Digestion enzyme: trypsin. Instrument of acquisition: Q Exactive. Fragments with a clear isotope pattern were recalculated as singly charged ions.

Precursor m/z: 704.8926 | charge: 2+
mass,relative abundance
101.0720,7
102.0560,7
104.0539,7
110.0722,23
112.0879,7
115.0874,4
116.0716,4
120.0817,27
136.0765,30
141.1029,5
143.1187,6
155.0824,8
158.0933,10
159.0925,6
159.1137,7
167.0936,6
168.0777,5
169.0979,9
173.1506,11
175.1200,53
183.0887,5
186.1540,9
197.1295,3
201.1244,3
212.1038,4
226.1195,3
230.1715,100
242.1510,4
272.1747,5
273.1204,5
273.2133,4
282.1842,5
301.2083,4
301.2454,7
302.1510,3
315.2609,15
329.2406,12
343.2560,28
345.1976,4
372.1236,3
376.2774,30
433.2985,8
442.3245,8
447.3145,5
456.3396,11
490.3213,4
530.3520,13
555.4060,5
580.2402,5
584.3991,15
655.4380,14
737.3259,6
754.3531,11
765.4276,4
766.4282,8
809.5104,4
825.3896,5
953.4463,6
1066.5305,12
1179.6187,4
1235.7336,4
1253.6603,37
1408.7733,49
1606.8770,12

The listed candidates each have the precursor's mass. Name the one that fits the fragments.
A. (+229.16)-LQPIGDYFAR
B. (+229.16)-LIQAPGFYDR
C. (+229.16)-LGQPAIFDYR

Final answer: B, (+229.16)-LIQAPGFYDR. Count of matched b and y ions: 3 for A, 10 for B and 4 for C.

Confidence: almost certain
Ion assignments:
ion	m/z
immonium Q	101.0720
immonium R-17	112.0879
immonium F	120.0817
immonium Y	136.0765
y1-17	158.0933
y1	175.1200
internal APG	226.1195
whole tag	230.1715
y2-17	273.1204
internal PGF	302.1510
a1	315.2609
b1	343.2560
b2	456.3396
internal PGFYD	580.2402
b3	584.3991
b4	655.4380
y6-17	737.3259
y6	754.3531
b6	809.5104
y7	825.3896
y8	953.4463
y9	1066.5305
parent	1408.7733